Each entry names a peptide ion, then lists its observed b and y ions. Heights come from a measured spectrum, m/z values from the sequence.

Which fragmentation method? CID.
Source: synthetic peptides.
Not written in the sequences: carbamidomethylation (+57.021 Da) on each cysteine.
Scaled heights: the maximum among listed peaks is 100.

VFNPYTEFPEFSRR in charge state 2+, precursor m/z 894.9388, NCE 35
331.2201; 1.0% [y2]
361.1870; 5.0% [b3]
418.2521; 2.0% [y3]
458.2398; 5.0% [b4]
469.7458; 10.0% [y7++]
534.2671; 3.0% [y8++]
565.3205; 25.0% [y4]
584.7909; 8.0% [y9++]
621.3031; 3.0% [b5]
666.3226; 3.0% [y10++]
694.3631; 3.0% [y5]
714.8489; 100.0% [y11++]
722.3508; 6.0% [b6]
771.8704; 50.0% [y12++]
791.4158; 22.0% [y6]
807.8830; 3.0% [b13++]
845.4046; 28.0% [y13++]
851.3934; 24.0% [b7]
938.4843; 41.0% [y7]
998.4618; 9.0% [b8]
1067.5269; 6.0% [y8]
1168.5746; 9.0% [y9]
1224.5571; 4.0% [b10]
1331.6378; 3.0% [y10]
1371.6256; 1.0% [b11]
1428.6907; 8.0% [y11]
1614.7587; 18.0% [b13]

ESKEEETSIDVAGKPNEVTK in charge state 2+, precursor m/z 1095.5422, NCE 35
474.2195; 3.7% [b4]
476.2715; 1.2% [y4]
590.3144; 4.9% [y5]
603.2620; 1.2% [b5]
635.8537; 1.2% [y12++]
659.8041; 2.4% [b12++]
687.3672; 82.9% [y6]
688.3148; 18.3% [b13++]
732.3046; 12.2% [b6]
794.4149; 1.2% [y15++]
815.4622; 20.7% [y7]
833.3523; 3.7% [b7]
858.9362; 3.7% [y16++]
872.4836; 46.3% [y8]
920.3843; 4.9% [b8]
922.4315; 3.7% [b17++]
923.4575; 3.7% [y17++]
943.5208; 62.2% [y9]
971.9656; 13.4% [b18++]
987.5049; 17.1% [y18++]
1022.4895; 21.9% [b19++]
1031.0210; 28.1% [y19++]
1033.4684; 23.2% [b9]
1042.5891; 100.0% [y10]
1148.4954; 45.1% [b10]
1157.6161; 51.2% [y11]
1247.5637; 17.1% [b11]
1270.7002; 19.5% [y12]
1318.6008; 18.3% [b12]
1357.7322; 20.7% [y13]
1375.6223; 6.1% [b13]
1458.7799; 26.8% [y14]
1503.7173; 35.4% [b14]
1587.8224; 12.2% [y15]
1714.8130; 2.4% [b16]
1716.8650; 7.3% [y16]
1942.9240; 2.4% [b18]

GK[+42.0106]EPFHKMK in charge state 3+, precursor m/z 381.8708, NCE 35
147.1128; 6.0% [y1]
227.6185; 3.0% [b4++]
228.1343; 92.0% [b2]
272.1572; 9.0% [y4++]
278.1533; 6.0% [y2]
345.6914; 7.0% [y5++]
357.1768; 53.0% [b3]
369.6821; 51.0% [b6++]
394.2178; 62.0% [y6++]
406.2483; 10.0% [y3]
433.7296; 4.0% [b7++]
454.2296; 4.0% [b4]
458.7391; 100.0% [y7++]
499.2498; 14.0% [b8++]
543.3072; 17.0% [y4]
543.7919; 8.0% [y8++]
601.2980; 4.0% [b5]
690.3755; 2.0% [y5]